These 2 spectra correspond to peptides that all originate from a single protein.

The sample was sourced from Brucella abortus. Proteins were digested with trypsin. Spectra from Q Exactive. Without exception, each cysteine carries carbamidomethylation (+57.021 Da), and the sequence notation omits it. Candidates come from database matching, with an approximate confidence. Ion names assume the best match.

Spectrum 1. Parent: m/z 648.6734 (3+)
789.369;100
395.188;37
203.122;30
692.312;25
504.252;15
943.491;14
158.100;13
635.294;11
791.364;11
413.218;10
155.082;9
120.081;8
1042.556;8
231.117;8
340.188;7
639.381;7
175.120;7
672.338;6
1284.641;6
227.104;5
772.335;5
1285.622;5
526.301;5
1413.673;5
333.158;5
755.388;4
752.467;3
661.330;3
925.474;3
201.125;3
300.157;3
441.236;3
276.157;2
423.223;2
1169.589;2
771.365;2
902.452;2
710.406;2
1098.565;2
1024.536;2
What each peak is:
* 175.120 = y1 +R
* 504.252 = y5
* 635.294 = y6 +M
* 692.312 = y7 +G
* 789.369 = y8 +P
* 395.188 = y8^2
* 902.452 = y9 +I
* 333.158 = b3 +FGQ
* 672.338 = b6 +PEI
* 943.491 = b9 +TLG
* 1042.556 = b10 +V
* 771.365 = y8-H2O
* 772.335 = y8-NH3
* 925.474 = b9-H2O
* 155.082 = internal PG
* 227.104 = internal PE
* 340.188 = internal PEI
* 441.236 = internal PEIT
* 120.081 = immonium F
Sequence: FGQPEITLGVIPGMGGSQR 99%

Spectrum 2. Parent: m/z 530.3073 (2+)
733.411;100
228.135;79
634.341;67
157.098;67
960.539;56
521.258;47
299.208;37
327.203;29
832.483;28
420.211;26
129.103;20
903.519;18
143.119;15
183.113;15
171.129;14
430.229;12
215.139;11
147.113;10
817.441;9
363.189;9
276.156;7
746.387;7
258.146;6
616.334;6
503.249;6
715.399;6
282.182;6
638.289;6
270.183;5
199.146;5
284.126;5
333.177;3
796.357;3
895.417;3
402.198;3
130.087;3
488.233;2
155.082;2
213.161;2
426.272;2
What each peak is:
* 147.113 = y1 +K
* 276.156 = y2 +E
* 363.189 = y3 +S
* 420.211 = y4 +G
* 521.258 = y5 +T
* 634.341 = y6 +L
* 733.411 = y7 +V
* 832.483 = y8 +V
* 903.519 = y9 +A
* 960.539 = y10 +G
* 157.098 = b2 +VG
* 228.135 = b3 +A
* 327.203 = b4 +V
* 426.272 = b5 +V
* 130.087 = y1-NH3
* 258.146 = y2-H2O
* 402.198 = y4-H2O
* 503.249 = y5-H2O
* 616.334 = y6-H2O
* 715.399 = y7-H2O
* 129.103 = a2
* 299.208 = a4
* 199.146 = internal VV
* 213.161 = internal VL
* 215.139 = internal LT
* 270.183 = internal AVV
Sequence: VGAVVLTGSEK 99%

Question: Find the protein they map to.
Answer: enoyl-CoA hydratase (BruAb1_2157, Q57A82).

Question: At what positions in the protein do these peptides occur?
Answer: VGAVVLTGSEK (49-59), FGQPEITLGVIPGMGGSQR (127-145).

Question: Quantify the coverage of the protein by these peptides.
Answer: Covered: 30 of 257 residues = 12%.